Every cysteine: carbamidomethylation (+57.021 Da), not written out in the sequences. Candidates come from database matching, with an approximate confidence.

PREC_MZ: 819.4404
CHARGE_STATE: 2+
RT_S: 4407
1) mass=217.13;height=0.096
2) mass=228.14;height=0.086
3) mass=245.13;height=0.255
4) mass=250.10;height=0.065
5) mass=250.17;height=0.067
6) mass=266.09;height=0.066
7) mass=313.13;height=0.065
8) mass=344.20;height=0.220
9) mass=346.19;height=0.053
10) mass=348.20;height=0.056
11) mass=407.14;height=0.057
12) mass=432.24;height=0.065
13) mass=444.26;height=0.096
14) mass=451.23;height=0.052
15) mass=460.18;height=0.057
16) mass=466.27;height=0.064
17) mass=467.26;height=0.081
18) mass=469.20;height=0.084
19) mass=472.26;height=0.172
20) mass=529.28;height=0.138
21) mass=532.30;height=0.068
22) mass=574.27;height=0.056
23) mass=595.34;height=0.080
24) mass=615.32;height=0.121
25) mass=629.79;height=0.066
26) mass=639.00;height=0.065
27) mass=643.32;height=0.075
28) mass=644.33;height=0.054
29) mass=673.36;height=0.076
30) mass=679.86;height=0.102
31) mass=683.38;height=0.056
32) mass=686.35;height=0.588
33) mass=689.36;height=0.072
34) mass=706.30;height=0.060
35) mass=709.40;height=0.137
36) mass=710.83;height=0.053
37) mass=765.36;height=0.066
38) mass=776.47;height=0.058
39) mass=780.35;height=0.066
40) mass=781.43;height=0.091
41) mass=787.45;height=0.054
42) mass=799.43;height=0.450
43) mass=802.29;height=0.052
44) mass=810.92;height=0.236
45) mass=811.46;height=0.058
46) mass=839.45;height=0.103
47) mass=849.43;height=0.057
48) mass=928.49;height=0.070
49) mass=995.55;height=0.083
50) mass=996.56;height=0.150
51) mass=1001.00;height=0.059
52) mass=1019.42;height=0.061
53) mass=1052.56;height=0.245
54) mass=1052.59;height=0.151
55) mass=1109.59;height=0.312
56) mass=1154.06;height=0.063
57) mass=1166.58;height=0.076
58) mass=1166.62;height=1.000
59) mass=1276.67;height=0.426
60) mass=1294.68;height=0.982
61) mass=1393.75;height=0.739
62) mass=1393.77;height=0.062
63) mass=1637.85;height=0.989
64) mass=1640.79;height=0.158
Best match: MIVQGGGPVLGYFATK (0.99)
Modified residues: none | Chemical formula: C76H120N18O20S | Calculated mass: 1636.8647 Da | Error: +0.9 ppm | Bond coverage: 9 of 15
Marked peaks: 228.14 (int VQ), 245.13 (b2), 344.20 (b3), 444.26 (a4), 466.27 (y4), 472.26 (b4), 529.28 (b5), 643.32 (b7), 686.35 (y6), 781.43 (y7-H2O), 799.43 (y7), 810.92 (prec-NH3++), 839.45 (b9), 995.55 (y9), 1052.59 (y10), 1109.59 (y11), 1166.62 (y12), 1276.67 (y13-H2O), 1294.68 (y13), 1393.75 (y14)

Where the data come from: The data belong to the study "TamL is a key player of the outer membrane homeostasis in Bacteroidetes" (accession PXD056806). Sample: Flavobacterium johnsoniae. Sample conditions: medium: CYE medium. The peptides result from digestion with trypsin. Data were collected on timsTOF Pro.